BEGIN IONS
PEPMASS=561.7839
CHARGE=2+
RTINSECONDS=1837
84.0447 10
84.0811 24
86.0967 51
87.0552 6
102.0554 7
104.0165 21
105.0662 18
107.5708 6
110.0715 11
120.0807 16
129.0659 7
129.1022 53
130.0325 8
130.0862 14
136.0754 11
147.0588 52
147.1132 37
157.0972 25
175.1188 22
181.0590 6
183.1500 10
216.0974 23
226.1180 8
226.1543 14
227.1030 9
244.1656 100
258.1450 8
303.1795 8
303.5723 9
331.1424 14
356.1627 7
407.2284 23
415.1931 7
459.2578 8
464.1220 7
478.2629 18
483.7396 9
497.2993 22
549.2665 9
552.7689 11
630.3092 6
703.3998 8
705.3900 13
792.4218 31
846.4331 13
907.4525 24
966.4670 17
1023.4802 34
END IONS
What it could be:
1. VGC[+71.0371]SNIAYPK | confident, 99%
Modifications: propionamide on C3; Chemical formula: C49H79N13O15S; Precursor mass error: -0.6 ppm; Intensity explained: 58%; Backbone bonds with an ion: 8 of 9; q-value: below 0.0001; Protein: Sodium/mannose cotransporter SLC5A10 (SLC5A9, A0A3Q1M130); Taxon: Bos taurus; Observed mass: 1121.553 Da
Assigned peaks: 147.1132: y1 | 244.1656: y2 | 407.2284: y3 | 478.2629: y4 | 705.3900: y6 | 792.4218: y7 | 966.4670: y8 | 483.7396: y8++ | 1023.4802: y9 | 157.0972: b2 | 331.1424: b3 | 130.0862: y1-NH3 | 226.1543: y2-H2O | 129.1022: a2 | 552.7689: precursor-H2O++ | 84.0811: imm K-NH3 | 86.0967: imm L/I | 87.0552: imm N | 136.0754: imm Y

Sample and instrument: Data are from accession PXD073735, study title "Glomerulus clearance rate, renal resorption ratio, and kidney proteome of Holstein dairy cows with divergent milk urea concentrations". The sample was taken from Bos taurus. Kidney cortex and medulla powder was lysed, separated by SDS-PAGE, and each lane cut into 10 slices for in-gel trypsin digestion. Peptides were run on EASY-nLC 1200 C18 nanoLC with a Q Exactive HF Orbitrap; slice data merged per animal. Sample details: strain: German Holstein; material: kidney cortex and medulla; medium: total mixed ration, 15% crude protein. The sample was digested using trypsin. MS used: Q Exactive HF.